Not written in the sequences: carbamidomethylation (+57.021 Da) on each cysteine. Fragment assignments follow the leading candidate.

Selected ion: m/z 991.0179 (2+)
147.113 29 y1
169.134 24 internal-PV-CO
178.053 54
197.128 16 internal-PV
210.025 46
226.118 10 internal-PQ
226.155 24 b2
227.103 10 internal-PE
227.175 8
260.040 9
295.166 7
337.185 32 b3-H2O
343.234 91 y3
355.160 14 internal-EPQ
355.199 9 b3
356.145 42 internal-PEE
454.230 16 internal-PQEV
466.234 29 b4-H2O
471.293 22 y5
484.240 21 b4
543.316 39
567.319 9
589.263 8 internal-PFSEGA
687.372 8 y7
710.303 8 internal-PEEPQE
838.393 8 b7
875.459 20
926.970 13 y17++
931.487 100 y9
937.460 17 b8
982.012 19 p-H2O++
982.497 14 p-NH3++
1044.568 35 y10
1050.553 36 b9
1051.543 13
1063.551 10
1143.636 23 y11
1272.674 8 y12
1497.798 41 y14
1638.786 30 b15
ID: KPEEPQEVLPFSEGAPVK
Conf.: high
PTMs: none; Elemental formula: C90H141N21O29; Theoretical neutral mass: 1980.0204 Da; Precursor mass error: +0.4 ppm; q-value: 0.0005; Protein match: Acrosomal protein KIAA1210 (Kiaa1210, E9Q0C6); Species: Mus musculus; Observed mass: 1980.021 Da; Stretches of unproven order: P5-Q6, P10-F11, S12-E13, G14-A15, P16-V17

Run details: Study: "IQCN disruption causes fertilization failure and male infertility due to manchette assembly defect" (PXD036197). The sample derives from Mus musculus. Experimental condition: strain: C57BL/6J; material: testis; time: 8 weeks of age; extract: calmodulin immunoprecipitation eluate. The proteins underwent trypsin digestion. The mass spectrometer was Q Exactive HF. Peaks come from MaxQuant's processed lists, in which most multiply charged fragments are given as 1+.